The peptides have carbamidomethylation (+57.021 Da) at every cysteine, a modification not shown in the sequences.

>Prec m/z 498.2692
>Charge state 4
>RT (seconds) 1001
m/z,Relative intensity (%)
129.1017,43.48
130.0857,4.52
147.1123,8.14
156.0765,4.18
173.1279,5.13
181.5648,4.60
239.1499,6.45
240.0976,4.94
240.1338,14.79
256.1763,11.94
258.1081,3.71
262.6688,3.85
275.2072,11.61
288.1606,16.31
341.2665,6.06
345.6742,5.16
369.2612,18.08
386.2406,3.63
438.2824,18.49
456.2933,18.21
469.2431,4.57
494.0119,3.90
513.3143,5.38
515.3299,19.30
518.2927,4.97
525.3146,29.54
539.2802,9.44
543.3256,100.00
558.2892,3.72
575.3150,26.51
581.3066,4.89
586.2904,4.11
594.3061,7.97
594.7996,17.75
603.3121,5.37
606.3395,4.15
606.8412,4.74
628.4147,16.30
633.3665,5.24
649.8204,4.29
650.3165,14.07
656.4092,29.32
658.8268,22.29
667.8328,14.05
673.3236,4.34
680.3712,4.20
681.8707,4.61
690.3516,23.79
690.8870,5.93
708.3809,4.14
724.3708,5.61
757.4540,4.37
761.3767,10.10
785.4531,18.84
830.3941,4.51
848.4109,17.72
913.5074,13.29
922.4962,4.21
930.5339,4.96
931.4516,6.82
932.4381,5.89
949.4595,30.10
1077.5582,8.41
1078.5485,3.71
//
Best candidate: RVISSIEQKTSADGNEKK (prob. 99%)
Modified residues: none
Calculated monoisotopic mass: 1989.0491 Da
Error: -0.7 ppm
Share of listed intensity explained: 86%
Cleavages seen: 15 of 17
From protein: 14-3-3 protein gamma (YWHAG, P61981)
Protein's organism: Homo sapiens
Precursor neutral mass: 1989.048 Da
Peptide ends: one end was not made by the enzyme
Peaks accounted for: 543.3256 is b5 | 129.1017 is y1-H2O | 949.4595 is y9 | 525.3146 is b5-H2O | 656.4092 is b6 | 575.3150 is y5 | 690.3516 is y6 | 658.8268 is y12-H2O^2 | 515.3299 is a5 | 785.4531 is b7 | 438.2824 is b4-H2O | 456.2933 is b4 | 369.2612 is b3 | 594.7996 is y11-NH3^2 | 848.4109 is y8 | 288.1606 is y5^2 | 628.4147 is a6 | 667.8328 is y12^2 | 913.5074 is b8 | 256.1763 is b2 | 275.2072 is y2 | 761.3767 is y7 | 539.2802 is y10^2 | 1077.5582 is y10 | 147.1123 is y1 | 594.3061 is y11-H2O^2 | 931.4516 is y9-H2O | 239.1499 is b2-NH3 | 341.2665 is a3 | 932.4381 is y9-NH3 | 724.3708 is y13^2 | 603.3121 is y11^2 | 345.6742 is y6^2 | 518.2927 is y4 | 240.0976 is internal-EQ-H2O | 606.8412 is b11-NH3^2 | 130.0857 is y1-NH3 | 830.3941 is y8-H2O | 757.4540 is a7 | 673.3236 is y6-NH3 | 606.3395 is b11-H2O^2 | 708.3809 is b13^2 | 494.0119 is prec-NH3^4 | 558.2892 is y5-NH3 | 258.1081 is internal-EQ | 386.2406 is y3-H2O

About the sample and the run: Material from Homo sapiens was analysed. Proteins were proteolysed with chymotrypsin. Instrument: Orbitrap Eclipse; fragmentation: HCD.